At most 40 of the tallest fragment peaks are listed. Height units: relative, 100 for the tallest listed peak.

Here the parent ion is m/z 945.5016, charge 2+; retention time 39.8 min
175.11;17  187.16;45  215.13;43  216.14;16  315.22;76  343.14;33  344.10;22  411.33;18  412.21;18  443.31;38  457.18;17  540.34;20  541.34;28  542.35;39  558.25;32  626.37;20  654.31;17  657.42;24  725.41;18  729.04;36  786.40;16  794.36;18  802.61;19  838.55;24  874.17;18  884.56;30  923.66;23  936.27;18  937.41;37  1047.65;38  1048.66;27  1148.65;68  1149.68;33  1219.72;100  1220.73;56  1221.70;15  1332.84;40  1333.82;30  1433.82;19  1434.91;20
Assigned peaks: y(3) = 315.22, y(4) = 443.31, y(5) = 542.35, y(6) = 657.42, y(8) = 884.56, y(9) = 1047.65, y(10) = 1148.65, y(11) = 1219.72, y(12) = 1332.84, y(13) = 1433.82, y(16)^2+ = 838.55, b(2) = 215.13, b(4) = 343.14, b(5) = 457.18, b(6) = 558.25, b(6)-H2O = 540.34, b(6)-NH3 = 541.34, b(7)-NH3 = 654.31, b(8)-NH3 = 725.41, a(2) = 187.16, p-H2O^2+ = 936.27, p-NH3^2+ = 937.41, y(9) isotope = 1048.66, y(10) isotope = 1149.68, y(11) isotope = 1220.73, y(12) isotope = 1333.82, y(13) isotope = 1434.91
Proposed sequence: DVAGNTLATYVQDVKPAK, 0.99
Error: -0.4 ppm; Explained intensity: 79%; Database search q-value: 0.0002; Species: Ruminiclostridium cellulolyticum; Residues whose order the peaks leave open: D1-V2, A3-G4, V11-Q12, P16-K18

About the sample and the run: A four-species synthetic wetland community (cellulolytic fermenter, sulfate reducer, hydrogenotrophic and acetoclastic methanogens) was grown on cellulose for 7 days, with or without daily sulfate addition, to study cross-feeding and the response to sulfate intrusion. Conditions of this sample: organism: Ruminiclostridium cellulolyticum + Desulfovibrio vulgaris + Methanospirillum hungatei + Methanosaeta concilii; strain: H10 + Hildenborough + JF-1 + GP6; material: cells (quad-culture cell pellet); medium: modified VM medium with 10 g/L cellulose. Digest: trypsin. Mass spectrometer LTQ Orbitrap Elite, fragmentation HCD. Expect fragment mass errors of up to 0.5 m/z.